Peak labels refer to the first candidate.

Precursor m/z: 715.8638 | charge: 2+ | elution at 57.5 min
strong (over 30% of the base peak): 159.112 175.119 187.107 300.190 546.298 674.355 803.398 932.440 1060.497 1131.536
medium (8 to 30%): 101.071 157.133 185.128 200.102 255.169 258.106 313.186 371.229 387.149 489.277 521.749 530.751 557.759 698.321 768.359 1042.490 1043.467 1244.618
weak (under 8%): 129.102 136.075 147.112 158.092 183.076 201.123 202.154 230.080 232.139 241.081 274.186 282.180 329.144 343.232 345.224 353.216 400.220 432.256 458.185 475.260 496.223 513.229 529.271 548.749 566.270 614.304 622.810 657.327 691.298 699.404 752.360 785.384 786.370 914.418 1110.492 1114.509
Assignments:
m/z 175.119: y1 +R
m/z 274.186: y2 +V
m/z 345.224: y3 +A
m/z 432.256: y4 +S
m/z 489.277: y5 +G
m/z 546.298: y6 +G
m/z 674.355: y7 +Q
m/z 803.398: y8 +E
m/z 932.440: y9 +E
m/z 1060.497: y10 +Q
m/z 530.751: y10^2
m/z 1131.536: y11 +A
m/z 566.270: y11^2
m/z 1244.618: y12 +L
m/z 622.810: y12^2
m/z 187.107: b2 +SV
m/z 300.190: b3 +L
m/z 371.229: b4 +A
m/z 158.092: y1-NH3
m/z 529.271: y6-NH3
m/z 657.327: y7-NH3
m/z 785.384: y8-H2O
m/z 786.370: y8-NH3
m/z 1042.490: y10-H2O
m/z 1043.467: y10-NH3
m/z 521.749: y10-H2O^2
m/z 1114.509: y11-NH3
m/z 557.759: y11-NH3^2
m/z 614.304: y12-NH3^2
m/z 282.180: b3-H2O
m/z 353.216: b4-H2O
m/z 159.112: a2
m/z 343.232: a4
m/z 157.133: internal LA-CO
m/z 185.128: internal LA
m/z 200.102: internal AQ
m/z 258.106: internal QE
m/z 313.186: internal LAQ
m/z 329.144: internal AQE
m/z 387.149: internal QEE
m/z 458.185: internal AQEE
m/z 101.071: immonium Q
Peptide: SVLAQEEQGGSAVR, secure
Precursor error: -2.1 ppm; Protein: Negative elongation factor C/D (NELFCD, Q8IXH7); Organism: Homo sapiens; Measured neutral mass: 1429.713 Da

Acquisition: In terms of species, the sample is from Homo sapiens. Note that fragmentation was by HCD.